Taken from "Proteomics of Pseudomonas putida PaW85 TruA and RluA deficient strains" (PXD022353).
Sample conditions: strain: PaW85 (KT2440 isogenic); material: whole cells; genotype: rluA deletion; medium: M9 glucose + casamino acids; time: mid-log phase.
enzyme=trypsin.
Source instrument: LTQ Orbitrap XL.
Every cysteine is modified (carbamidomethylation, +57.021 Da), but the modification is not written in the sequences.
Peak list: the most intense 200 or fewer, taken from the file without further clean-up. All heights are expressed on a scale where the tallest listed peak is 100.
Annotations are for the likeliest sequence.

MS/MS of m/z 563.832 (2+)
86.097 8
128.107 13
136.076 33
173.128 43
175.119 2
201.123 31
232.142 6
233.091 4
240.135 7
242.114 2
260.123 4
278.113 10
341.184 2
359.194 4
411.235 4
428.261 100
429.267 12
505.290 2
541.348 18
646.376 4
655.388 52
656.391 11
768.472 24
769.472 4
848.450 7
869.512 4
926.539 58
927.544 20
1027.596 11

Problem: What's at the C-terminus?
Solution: Arginine, R.

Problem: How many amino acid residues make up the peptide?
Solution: Residues: 11.

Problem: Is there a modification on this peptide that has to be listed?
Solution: No, none.

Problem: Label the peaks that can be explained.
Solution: 175.119 y1, 232.142 y2, 428.261 y4, 541.348 y5, 655.388 y6, 768.472 y7, 869.512 y8, 926.539 y9, 1027.596 y10, 201.123 b2, 359.194 b4, 411.235 y4-17, 505.290 y10-18^2, 240.135 b3-18, 341.184 b4-18, 173.128 a2, 242.114 int TGT-18, 260.123 int TGT, 86.097 Imm-L/I, 429.267 y4 iso1, 656.391 y6 iso1, 769.472 y7 iso1, 927.544 y9 iso1

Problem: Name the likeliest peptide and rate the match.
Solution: VTGTLNIPVGR
P(correct): 0.99

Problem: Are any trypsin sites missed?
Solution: No missed sites.

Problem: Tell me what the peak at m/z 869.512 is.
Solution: Ion: y8. m/z: 869.512. Corresponds to the last 8 residues (TLNIPVGR), charge 1+.

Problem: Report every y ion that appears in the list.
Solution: y1, y2, y4, y5, y6, y7, y8, y9 and y10.